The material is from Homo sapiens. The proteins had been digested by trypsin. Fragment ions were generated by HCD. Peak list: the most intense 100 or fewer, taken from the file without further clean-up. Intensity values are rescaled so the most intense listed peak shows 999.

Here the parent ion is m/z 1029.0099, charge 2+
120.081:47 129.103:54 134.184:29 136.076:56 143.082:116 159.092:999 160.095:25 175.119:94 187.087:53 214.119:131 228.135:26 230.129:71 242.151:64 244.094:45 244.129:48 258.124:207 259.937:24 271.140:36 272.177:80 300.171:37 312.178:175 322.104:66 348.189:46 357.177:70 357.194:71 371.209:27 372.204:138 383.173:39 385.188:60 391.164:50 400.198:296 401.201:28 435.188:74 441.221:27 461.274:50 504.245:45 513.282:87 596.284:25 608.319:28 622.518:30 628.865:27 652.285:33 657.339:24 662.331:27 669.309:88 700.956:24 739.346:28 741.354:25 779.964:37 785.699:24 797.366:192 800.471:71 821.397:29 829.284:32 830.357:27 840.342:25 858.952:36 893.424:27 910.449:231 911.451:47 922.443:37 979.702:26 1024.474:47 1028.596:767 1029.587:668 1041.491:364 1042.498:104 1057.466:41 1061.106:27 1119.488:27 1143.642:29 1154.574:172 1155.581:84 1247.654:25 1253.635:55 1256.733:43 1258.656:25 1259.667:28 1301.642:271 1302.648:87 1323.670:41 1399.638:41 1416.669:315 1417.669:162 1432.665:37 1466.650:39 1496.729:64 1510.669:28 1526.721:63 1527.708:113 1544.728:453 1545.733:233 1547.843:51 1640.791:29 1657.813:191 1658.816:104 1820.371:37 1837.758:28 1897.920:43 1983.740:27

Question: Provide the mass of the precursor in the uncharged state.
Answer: The neutral mass is 2056.005 Da, from (m/z − 1.00728) × 2.

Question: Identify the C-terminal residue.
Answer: Arginine, symbol R.

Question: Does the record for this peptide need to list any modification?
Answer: Yes, the peptide is modified: carbamylation on the N-terminus.

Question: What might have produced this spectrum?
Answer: {"(carb)-VAWIQDFIMLQNNEHR": "very strong"}

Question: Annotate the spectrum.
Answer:
120.081 → imm. F
143.082 → b1
159.092 → imm. W
160.095 → imm. W+i
175.119 → y1
214.119 → b2
230.129 → int. AW-CO
242.151 → int. IQ
244.094 → int. QD
258.124 → int. AW
272.177 → int. WI-CO
300.171 → int. WI
312.178 → y2
357.177 → int. IQD
371.209 → int. AWI
372.204 → a3
391.164 → int. QDF
400.198 → b3
401.201 → b3+i
441.221 → y3
504.245 → int. IQDF
513.282 → b4
652.285 → y5-NH3
669.309 → y5
739.346 → b6-NH3
797.366 → y6
893.424 → y7-NH3
910.449 → y7
911.451 → y7+i
922.443 → y14^2
1041.491 → y8
1042.498 → y8+i
1154.574 → y9
1155.581 → y9+i
1301.642 → y10
1302.648 → y10+i
1399.638 → y11-NH3
1416.669 → y11
1417.669 → y11+i
1526.721 → y12-H2O
1527.708 → y12-NH3
1544.728 → y12
1545.733 → y12+i
1640.791 → y13-NH3
1657.813 → y13
1658.816 → y13+i

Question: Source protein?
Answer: Cathepsin W (CTSW, P56202), residues 234 to 249.